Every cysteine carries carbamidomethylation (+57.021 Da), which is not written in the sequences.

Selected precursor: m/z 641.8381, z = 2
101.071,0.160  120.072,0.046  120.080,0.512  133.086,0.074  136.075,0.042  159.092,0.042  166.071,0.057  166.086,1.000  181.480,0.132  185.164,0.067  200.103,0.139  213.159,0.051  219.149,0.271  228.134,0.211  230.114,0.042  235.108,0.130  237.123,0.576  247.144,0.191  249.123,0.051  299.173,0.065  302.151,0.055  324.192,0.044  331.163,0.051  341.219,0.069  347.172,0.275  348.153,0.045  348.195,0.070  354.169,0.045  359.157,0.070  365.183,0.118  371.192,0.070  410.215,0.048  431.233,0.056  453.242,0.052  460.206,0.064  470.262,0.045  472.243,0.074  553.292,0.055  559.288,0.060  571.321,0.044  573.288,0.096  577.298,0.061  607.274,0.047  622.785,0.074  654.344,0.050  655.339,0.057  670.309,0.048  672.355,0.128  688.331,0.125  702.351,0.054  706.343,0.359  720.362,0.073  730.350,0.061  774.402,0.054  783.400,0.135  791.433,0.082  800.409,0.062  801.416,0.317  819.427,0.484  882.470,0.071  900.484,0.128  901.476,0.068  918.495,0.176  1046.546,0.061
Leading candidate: VFTTQELVQAF
Confidence in the match: 99%
PTMs: none; Calculated monoisotopic mass: 1281.6605 Da; Share of listed intensity explained: 77%; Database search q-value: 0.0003; Species: Homo sapiens; Peptide ends: one end was not made by the enzyme; Stretches of unproven order: V1-F2, T4-Q5
Fragment ions:
101.071,0.160 [imm Q]  120.072,0.046 [?]  120.080,0.512 [imm F]  133.086,0.074 [?]  136.075,0.042 [?]  159.092,0.042 [?]  166.071,0.057 [?]  166.086,1.000 [y1]  181.480,0.132 [?]  185.164,0.067 [internal LV-CO]  200.103,0.139 [internal QA]  213.159,0.051 [internal LV]  219.149,0.271 [a2]  228.134,0.211 [internal VQ]  230.114,0.042 [internal TQ]  235.108,0.130 [?]  237.123,0.576 [y2]  247.144,0.191 [b2]  249.123,0.051 [internal FT]  299.173,0.065 [internal VQA]  302.151,0.055 [?]  324.192,0.044 [?]  331.163,0.051 [internal TTQ]  341.219,0.069 [internal LVQ]  347.172,0.275 [y3-H2O]  348.153,0.045 [y3-NH3]  348.195,0.070 [b3]  354.169,0.045 [?]  359.157,0.070 [internal TQE]  365.183,0.118 [y3]  371.192,0.070 [internal QEL]  410.215,0.048 [?]  431.233,0.056 [b4-H2O]  453.242,0.052 [?]  460.206,0.064 [internal TTQE]  470.262,0.045 [internal QELV]  472.243,0.074 [internal TQEL]  553.292,0.055 [?]  559.288,0.060 [b5-H2O]  571.321,0.044 [?]  573.288,0.096 [?]  577.298,0.061 [b5]  607.274,0.047 [?]  622.785,0.074 [?]  654.344,0.050 [?]  655.339,0.057 [?]  670.309,0.048 [?]  672.355,0.128 [?]  688.331,0.125 [b6-H2O]  702.351,0.054 [?]  706.343,0.359 [b6]  720.362,0.073 [?]  730.350,0.061 [?]  774.402,0.054 [?]  783.400,0.135 [?]  791.433,0.082 [a7]  800.409,0.062 [?]  801.416,0.317 [b7-H2O]  819.427,0.484 [b7]  882.470,0.071 [?]  900.484,0.128 [b8-H2O]  901.476,0.068 [b8-NH3]  918.495,0.176 [b8]  1046.546,0.061 [b9]

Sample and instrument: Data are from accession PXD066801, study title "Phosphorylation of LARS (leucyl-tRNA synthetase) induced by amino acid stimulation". The biological source of the sample is Homo sapiens. The study asks which post-translational modifications leucyl-tRNA synthetase (LARS) acquires when cells are stimulated with amino acids, linked to its lysosomal, mTORC1-activating role. FLAG-tagged LARS expressed in HEK293T cells was affinity-purified after 24 h amino acid starvation or after 1 h amino acid restimulation, and the LARS gel band was analysed for phosphorylation. The sample: strain: HEK293T; material: cells; genotype: overexpression of FLAG-tagged LARS; extract: anti-FLAG affinity purification, in-gel digest of LARS band. The proteins underwent trypsin digestion. Instrument | Orbitrap Eclipse.